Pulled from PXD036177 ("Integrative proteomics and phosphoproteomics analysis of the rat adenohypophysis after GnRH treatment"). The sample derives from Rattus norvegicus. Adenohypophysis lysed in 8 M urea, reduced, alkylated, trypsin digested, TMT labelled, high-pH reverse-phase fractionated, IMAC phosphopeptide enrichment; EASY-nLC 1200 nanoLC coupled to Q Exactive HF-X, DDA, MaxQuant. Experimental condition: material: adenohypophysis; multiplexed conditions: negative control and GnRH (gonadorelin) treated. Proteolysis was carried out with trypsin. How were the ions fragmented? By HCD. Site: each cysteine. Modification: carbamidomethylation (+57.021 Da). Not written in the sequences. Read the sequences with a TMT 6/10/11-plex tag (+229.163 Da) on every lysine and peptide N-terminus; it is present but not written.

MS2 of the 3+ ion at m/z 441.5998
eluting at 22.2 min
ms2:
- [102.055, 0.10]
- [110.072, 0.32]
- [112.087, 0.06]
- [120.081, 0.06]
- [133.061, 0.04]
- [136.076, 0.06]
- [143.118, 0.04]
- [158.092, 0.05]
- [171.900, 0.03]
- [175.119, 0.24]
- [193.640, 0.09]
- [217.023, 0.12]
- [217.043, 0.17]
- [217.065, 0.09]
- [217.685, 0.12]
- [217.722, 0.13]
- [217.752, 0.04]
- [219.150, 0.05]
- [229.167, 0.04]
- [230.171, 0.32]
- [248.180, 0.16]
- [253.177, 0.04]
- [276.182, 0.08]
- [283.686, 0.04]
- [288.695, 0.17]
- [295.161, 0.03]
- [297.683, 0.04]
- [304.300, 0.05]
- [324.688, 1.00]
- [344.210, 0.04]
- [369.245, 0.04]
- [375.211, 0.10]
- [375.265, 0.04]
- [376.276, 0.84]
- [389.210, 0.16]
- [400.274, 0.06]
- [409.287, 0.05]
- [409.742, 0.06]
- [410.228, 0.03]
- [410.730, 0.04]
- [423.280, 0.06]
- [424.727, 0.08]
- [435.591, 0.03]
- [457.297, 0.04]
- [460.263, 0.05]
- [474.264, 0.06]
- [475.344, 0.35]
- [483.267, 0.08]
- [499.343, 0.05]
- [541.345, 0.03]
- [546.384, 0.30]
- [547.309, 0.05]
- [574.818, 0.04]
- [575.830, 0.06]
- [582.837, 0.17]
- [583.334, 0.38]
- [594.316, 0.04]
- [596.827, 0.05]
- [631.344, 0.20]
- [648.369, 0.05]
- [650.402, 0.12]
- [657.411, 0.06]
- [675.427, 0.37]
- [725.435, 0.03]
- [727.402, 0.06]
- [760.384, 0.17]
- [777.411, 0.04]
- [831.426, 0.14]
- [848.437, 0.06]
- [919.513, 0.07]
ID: RFDEAVK
Assignment confidence: firm, 99%
Competing matches: none
Molecular formula: C54[13C]8H101N13[15N]2O16
Monoisotopic mass: 1321.7760 Da
Protein match: ATP-dependent 6-phosphofructokinase, platelet type (Pfkp, P47860)
Residues: 375-381
Organism: Rattus norvegicus
Precursor neutral mass: 1321.778 Da
Fragment ions: 376.28 is y1 +K | 475.34 is y2 +V | 546.38 is y3 +A | 675.43 is y4 +E | 193.64 is b1++ +R | 648.37 is b3 +FD | 324.69 is b3++ | 777.41 is b4 +E | 389.21 is b4++ | 424.73 is b5++ +A | 474.26 is b6++ +V | 657.41 is y4-H2O | 919.51 is y6-H2O | 460.26 is y6-H2O++ | 631.34 is b3-NH3 | 760.38 is b4-NH3 | 831.43 is b5-NH3 | 435.59 is precursor-H2O+++ | 102.06 is E immonium | 112.09 is R-NH3 immonium | 120.08 is F immonium | 230.17 is cleaved tag